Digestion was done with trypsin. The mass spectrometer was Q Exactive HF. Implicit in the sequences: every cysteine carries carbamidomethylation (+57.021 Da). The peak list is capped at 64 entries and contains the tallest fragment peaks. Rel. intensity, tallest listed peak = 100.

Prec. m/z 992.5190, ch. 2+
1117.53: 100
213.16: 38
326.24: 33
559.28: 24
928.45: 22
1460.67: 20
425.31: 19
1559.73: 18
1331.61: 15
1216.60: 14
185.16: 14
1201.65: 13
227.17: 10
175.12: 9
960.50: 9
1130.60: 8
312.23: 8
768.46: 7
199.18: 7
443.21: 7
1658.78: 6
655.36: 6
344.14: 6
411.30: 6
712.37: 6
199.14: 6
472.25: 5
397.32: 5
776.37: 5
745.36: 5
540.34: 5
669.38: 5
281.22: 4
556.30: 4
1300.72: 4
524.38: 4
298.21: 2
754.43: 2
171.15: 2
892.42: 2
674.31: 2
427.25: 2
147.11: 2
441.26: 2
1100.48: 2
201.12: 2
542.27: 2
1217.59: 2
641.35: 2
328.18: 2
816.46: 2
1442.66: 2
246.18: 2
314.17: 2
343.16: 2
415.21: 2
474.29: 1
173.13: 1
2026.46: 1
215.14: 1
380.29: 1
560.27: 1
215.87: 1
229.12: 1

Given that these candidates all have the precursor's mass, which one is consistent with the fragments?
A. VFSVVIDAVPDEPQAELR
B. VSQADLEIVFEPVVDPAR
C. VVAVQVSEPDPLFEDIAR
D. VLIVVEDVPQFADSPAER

VLIVVEDVPQFADSPAER (D).

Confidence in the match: 99%
Ions assigned:
m/z 171.15: int(VV-CO)
m/z 175.12: y1
m/z 185.16: a2
m/z 199.14: int(VV)
m/z 201.12: int(VE-CO)
m/z 213.16: b2
m/z 229.12: int(VE)
m/z 312.23: int(IVV)
m/z 326.24: b3
m/z 328.18: int(VVE)
m/z 344.14: int(VED)
m/z 397.32: a4
m/z 425.31: b4
m/z 443.21: int(VVED)
m/z 472.25: y4
m/z 524.38: b5
m/z 559.28: y5
m/z 674.31: y6
m/z 745.36: y7
m/z 768.46: b7
m/z 892.42: y8
m/z 1117.53: y10
m/z 1216.60: y11
m/z 1331.61: y12
m/z 1442.66: y13-H2O
m/z 1460.67: y13
m/z 1559.73: y14
m/z 1658.78: y15
Probable co-eluting peptide: LILTNEVAGLGSAGDVVEVK [z=2] - y1 147.11, b2 227.17, y2 246.18, y4 474.29, y10 960.50, y12 1130.60, y13 1201.65, y14 1300.72